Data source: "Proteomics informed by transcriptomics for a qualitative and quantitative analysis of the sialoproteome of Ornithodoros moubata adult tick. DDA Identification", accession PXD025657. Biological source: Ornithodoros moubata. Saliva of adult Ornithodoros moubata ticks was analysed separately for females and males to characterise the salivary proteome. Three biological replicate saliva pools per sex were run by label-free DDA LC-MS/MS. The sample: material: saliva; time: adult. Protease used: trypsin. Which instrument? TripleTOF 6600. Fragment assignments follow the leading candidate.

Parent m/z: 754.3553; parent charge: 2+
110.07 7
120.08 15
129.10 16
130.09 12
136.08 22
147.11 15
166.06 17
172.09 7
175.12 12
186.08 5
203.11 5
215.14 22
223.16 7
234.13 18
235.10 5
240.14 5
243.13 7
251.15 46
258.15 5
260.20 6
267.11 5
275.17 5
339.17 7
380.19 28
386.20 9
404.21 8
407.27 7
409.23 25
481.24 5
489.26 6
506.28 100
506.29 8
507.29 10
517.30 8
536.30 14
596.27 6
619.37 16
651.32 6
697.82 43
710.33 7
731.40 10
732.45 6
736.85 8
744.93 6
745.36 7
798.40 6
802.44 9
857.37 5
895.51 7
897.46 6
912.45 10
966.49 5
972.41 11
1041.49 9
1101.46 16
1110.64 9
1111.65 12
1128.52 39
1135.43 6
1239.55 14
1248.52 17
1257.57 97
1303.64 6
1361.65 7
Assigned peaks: 147.11 [y1], 407.27 [y3], 536.30 [y4], 798.40 [y6], 912.45 [y7], 1041.49 [y8], 1128.52 [y9], 1257.57 [y10], 697.82 [y11++], 251.15 [b2], 380.19 [b3], 596.27 [b5], 857.37 [b7], 972.41 [b8], 1101.46 [b9], 1248.52 [b10], 129.10 [y1-H2O], 1239.55 [y10-H2O], 223.16 [a2], 745.36 [precursor-H2O++], 110.07 [imm. H], 120.08 [imm. F]
Proposed sequence: LHESENFDEFLK (99%)
Formula: C68H98N16O23
Theoretical neutral mass: 1506.6991 Da
Error: -2.0 ppm
Cleavages seen: 11 of 11
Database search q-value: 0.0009
Source protein: Fatty acid-binding protein (A0A1Z5KXG6)
Position in protein: 10-21
Protein's organism: Ornithodoros moubata
Neutral mass: 1506.696 Da
Order not shown by the fragments: none